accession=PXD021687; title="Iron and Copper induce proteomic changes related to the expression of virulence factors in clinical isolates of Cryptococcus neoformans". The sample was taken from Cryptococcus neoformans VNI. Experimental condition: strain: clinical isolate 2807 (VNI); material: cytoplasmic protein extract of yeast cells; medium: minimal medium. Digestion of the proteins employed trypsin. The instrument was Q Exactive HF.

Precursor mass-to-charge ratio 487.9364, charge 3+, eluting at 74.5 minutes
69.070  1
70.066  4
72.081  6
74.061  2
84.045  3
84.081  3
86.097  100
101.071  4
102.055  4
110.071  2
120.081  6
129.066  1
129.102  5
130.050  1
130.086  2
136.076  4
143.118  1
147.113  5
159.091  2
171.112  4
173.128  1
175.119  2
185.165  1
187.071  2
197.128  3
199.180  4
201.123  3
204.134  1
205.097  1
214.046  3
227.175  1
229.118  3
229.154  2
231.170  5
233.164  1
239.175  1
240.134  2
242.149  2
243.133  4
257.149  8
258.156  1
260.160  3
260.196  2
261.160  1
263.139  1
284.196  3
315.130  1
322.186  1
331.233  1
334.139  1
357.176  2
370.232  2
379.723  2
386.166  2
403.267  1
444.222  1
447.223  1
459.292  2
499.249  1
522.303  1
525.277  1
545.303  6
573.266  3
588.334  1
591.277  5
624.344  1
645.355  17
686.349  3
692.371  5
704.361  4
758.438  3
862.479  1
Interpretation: EKGFEILGEQALK 99%
Modified residues: none; Chemical formula: C66H108N16O21; Calculated monoisotopic mass: 1460.7875 Da; Precursor error: -0.1 ppm; Share of listed intensity explained: 70%; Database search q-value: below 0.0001; Species: Cryptococcus neoformans; Precursor neutral mass: 1460.787 Da; Residues whose order the peaks leave open: E1-E5
Peaks accounted for: y1++ = 74.06; immonium E-H2O = 84.05; immonium K-NH3 = 84.08; immonium L/I = 86.10; immonium Q = 101.07; a1 = 102.06; immonium F = 120.08; y1-H2O = 129.10; y1-NH3 = 130.09; int LG-CO = 143.12; y1 = 147.11; int LG = 171.11; int GE = 187.07; int IL-CO = 199.18; int GF = 205.10; int IL = 227.18; b2-H2O = 240.13; int EI = 243.13; y2 = 260.20; int ILG = 284.20; int GEQ = 315.13; y3 = 331.23; int GFE = 334.14; y7++ = 379.72; int GEQA = 386.17; b4-H2O = 444.22; int GFEI = 447.22; y4 = 459.29; b5-H2O = 573.27; y5 = 588.33; b5 = 591.28; y6 = 645.36; b6-H2O = 686.35; b6 = 704.36; y7 = 758.44